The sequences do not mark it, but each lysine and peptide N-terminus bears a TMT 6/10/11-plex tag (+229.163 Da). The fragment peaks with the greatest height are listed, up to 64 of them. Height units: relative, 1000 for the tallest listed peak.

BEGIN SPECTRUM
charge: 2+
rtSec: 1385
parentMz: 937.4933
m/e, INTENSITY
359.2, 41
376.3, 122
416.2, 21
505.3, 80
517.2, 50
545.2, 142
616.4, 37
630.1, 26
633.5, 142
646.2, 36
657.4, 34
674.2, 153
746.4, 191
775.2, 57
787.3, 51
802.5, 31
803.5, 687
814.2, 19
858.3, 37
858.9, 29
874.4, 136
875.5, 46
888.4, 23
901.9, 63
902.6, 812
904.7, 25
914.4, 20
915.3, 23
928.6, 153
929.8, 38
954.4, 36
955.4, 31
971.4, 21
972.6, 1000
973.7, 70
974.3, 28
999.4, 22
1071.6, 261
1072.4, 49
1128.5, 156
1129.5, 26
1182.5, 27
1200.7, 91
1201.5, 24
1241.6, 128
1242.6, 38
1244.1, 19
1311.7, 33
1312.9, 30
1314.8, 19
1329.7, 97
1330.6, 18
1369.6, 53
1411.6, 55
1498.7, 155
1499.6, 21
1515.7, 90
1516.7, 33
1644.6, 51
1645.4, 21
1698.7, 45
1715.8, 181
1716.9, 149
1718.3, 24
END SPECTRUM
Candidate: EGEEEVPEIQEK (high, 99%)
Molecular formula: C75[13C]8H134N16[15N]2O30 | Calculated mass: 1872.9722 Da | Error: -0.1 ppm | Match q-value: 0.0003 | Protein: Mitotic deacetylase-associated SANT domain protein (MIDEAS, Q6PJG2) | Residues: 941-952 | Observed mass: 1872.972 Da | Residues whose order the peaks leave open: none
What each peak is: 376.3: y1 +K, 505.3: y2 +E, 633.5: y3 +Q, 746.4: y4 +I, 875.5: y5 +E, 972.6: y6 +P, 1071.6: y7 +V, 1200.7: y8 +E, 1329.7: y9 +E, 1515.7: y11 +GE, 359.2: b1 +E, 416.2: b2 +G, 545.2: b3 +E, 674.2: b4 +E, 803.5: b5 +E, 902.6: b6 +V, 999.4: b7 +P, 1128.5: b8 +E, 1241.6: b9 +I, 1369.6: b10 +Q, 1498.7: b11 +E, 616.4: y3-NH3, 1311.7: y9-H2O, 517.2: a3, 646.2: a4, 874.4: a6, 971.4: a7, 928.6: precursor-H2O²⁺, 973.7: y6+i, 1072.4: y7+i, 1129.5: b8+i, 1201.5: y8+i, 1242.6: b9+i, 1312.9: y9-H2O+i, 1330.6: y9+i, 1499.6: b11+i, 1516.7: y11+i

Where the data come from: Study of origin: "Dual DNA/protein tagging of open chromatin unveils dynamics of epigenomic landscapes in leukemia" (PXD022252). The analysed material came from Homo sapiens. Recorded for this sample: material: nuclear lysate; extract: streptavidin enrichment of biotin-tagged chromatin proteins. Digested with trypsin. Which instrument and fragmentation? LTQ Orbitrap and CID. Expect fragment mass errors of up to 0.5 m/z.